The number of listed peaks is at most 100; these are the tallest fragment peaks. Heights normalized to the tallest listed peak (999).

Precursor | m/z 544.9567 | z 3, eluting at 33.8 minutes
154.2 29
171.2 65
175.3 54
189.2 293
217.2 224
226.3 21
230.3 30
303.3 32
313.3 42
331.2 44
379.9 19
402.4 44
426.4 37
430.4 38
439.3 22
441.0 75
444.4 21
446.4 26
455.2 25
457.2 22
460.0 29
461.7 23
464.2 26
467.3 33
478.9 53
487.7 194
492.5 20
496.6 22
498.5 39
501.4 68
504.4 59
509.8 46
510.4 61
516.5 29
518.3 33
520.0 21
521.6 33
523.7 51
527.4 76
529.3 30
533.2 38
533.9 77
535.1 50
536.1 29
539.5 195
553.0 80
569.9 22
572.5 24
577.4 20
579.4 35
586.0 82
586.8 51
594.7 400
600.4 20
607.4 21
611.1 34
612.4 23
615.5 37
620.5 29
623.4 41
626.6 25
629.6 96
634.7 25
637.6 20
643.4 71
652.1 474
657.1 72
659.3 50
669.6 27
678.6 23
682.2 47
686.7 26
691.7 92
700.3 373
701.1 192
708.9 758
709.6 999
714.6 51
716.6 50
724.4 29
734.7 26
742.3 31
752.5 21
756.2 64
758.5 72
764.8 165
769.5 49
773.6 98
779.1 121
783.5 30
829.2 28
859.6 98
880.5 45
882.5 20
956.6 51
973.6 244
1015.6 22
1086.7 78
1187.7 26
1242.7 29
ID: SENDTINTEKVVKR
P(correct): 0.99
Other contenders: none in contention
Mods: none; Monoisotopic mass: 1631.8479 Da; Share of listed intensity explained: 41%; Backbone bonds with an ion: 11 of 13; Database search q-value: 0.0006; Taxon: Pogona vitticeps; Neutral mass: 1631.848 Da; Order taken from the database: V12-R14
Annotated peaks: 189.2 is a2, 217.2 is b2, 331.2 is b3, 402.4 is y3, 430.4 is y7^2, 487.7 is y8^2, 501.4 is y4, 594.7 is y10^2, 629.6 is y5, 652.1 is y11^2, 708.9 is y12^2, 758.5 is y6, 764.8 is y13-H2O^2 or y13-NH3^2, 773.6 is y13^2, 859.6 is y7, 973.6 is y8, 1086.7 is y9, 1187.7 is y10

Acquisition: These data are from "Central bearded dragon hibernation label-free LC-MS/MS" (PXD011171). The sample analysed here came from Pogona vitticeps. Cleaved with trypsin. Instrument | Orbitrap Fusion Lumos. Fragment masses are of low resolution, good to about 0.5 m/z.